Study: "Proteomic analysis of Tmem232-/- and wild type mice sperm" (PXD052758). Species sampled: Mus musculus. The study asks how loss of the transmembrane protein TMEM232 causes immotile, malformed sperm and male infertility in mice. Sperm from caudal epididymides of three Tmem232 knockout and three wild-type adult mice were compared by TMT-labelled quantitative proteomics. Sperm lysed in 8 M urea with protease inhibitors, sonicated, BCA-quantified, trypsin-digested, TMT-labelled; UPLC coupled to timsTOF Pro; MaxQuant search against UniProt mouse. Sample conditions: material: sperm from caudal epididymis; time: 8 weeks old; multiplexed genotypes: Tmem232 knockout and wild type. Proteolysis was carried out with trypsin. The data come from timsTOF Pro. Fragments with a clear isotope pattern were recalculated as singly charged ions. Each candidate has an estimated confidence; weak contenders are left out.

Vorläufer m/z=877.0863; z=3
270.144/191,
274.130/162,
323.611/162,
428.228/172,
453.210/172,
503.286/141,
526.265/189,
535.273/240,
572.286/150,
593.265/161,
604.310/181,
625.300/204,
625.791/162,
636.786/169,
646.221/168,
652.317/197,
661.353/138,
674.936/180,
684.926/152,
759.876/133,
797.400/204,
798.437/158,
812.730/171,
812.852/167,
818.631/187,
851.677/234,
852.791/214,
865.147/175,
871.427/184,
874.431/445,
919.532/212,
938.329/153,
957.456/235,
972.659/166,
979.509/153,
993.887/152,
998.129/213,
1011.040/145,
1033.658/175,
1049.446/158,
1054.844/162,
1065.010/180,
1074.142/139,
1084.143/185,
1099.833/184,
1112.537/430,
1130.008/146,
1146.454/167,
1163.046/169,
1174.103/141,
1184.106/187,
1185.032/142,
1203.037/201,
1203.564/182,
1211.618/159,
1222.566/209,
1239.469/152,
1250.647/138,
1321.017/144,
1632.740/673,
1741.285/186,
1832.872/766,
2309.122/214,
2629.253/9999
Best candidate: IIFEDDRC(cam)LAFHDISPQAPTHF
Assignment confidence: very likely
Modifications: carbamidomethylation on C8
Formula: C119H173N31O35S
Intensity explained: 59%
Species: Mus musculus
Cleavage: one end was not made by the enzyme
Residues the ladder does not order: I1-E4, D5-F11, I14-S15, P16-Q17, P19-F22
Peaks accounted for: 2629.253: prec+; 1832.872: b15+; 1632.740: b13+; 1112.537: y10+; 2309.122: b20-H2O+; 625.300: y11++; 797.400: y7+; 871.427: prec-NH3+++; 1065.010: b18++; 979.509: y9-H2O+; 572.286: y5+; 503.286: b4+